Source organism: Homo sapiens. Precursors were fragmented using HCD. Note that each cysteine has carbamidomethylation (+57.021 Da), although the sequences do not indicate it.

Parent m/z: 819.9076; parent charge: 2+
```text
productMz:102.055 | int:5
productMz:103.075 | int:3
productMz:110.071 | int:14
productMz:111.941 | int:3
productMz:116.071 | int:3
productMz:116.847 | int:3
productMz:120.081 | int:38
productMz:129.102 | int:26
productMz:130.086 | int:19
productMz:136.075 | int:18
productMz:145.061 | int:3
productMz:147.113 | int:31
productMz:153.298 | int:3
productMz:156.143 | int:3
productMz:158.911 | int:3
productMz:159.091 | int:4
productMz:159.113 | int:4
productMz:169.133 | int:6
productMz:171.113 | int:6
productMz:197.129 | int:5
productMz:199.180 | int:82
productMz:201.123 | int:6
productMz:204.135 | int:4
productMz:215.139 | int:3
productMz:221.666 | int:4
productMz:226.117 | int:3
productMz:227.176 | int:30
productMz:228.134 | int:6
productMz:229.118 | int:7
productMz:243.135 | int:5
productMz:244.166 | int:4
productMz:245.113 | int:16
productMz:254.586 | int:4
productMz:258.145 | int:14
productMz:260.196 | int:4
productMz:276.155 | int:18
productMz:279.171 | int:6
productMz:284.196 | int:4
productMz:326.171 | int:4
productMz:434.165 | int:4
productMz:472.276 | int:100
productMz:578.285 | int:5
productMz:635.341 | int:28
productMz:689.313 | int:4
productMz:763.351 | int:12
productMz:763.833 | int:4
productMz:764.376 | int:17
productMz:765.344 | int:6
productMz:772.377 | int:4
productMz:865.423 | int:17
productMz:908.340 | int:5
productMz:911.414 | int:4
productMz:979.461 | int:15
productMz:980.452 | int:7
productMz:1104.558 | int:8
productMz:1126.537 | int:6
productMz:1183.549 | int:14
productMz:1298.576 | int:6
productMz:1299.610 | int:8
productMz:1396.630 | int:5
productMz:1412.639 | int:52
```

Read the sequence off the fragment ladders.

Precursor at m/z 819.9076 and 2+, hence neutral mass 1637.801 Da.

In the y series, reading runs from the C-terminus and begins at water plus a proton (19.018):
y1 147.113: +128.095 = K
y2 276.155: +129.042 = E
y4 472.276: +196.121 = a gap that could be P + V
y5 635.341: +163.065 = Y
y6 764.376: +129.035 = E
y7 865.423: +101.047 = T
y8 979.461: +114.038 = N
y9 1126.537: +147.076 = F
y10 1183.549: +57.012 = G
y11 1298.576: +115.027 = perhaps D
The gap from the last y ion to the whole peptide (MH+) is 340.23, which corresponds to a gap of unknown composition

Starting from a proton (1.007), the b series reads from the N-terminus:
b2 227.176: +226.169 = perhaps L/I + L/I
b3 284.196: +57.020 = G

The complement of y 1298.576 lies 57.04 from b 284.196: G

Result: {226.169}GG{115.027}GFNTEY{196.121}EK, incomplete where a mass is shown.

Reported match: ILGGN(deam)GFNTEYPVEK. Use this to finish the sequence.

IL accounts for the 226.169 gap (calc. 226.168).
N(deam) accounts for the 115.027 gap (calc. 115.027).
PV accounts for the 196.121 gap (calc. 196.121).
The peptide's calculated mass is 1637.794 Da.

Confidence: 0.99
Assignments: 147.113 = y1, 276.155 = y2, 472.276 = y4, 635.341 = y5, 764.376 = y6, 865.423 = y7, 979.461 = y8, 1126.537 = y9, 1183.549 = y10, 1298.576 = y11, 1412.639 = y13, 763.351 = y14(2+), 227.176 = b2, 284.196 = b3, 129.102 = y1-H2O, 130.086 = y1-NH3, 258.145 = y2-H2O, 199.180 = a2, 169.133 = internal PV-CO, 171.113 = internal LG, 197.129 = internal PV, 201.123 = internal VE-CO, 228.134 = internal LGG, 229.118 = internal VE, 326.171 = internal PVE, 434.165 = internal N(deam)GFN, 102.055 = imm E, 120.081 = imm F, 136.075 = imm Y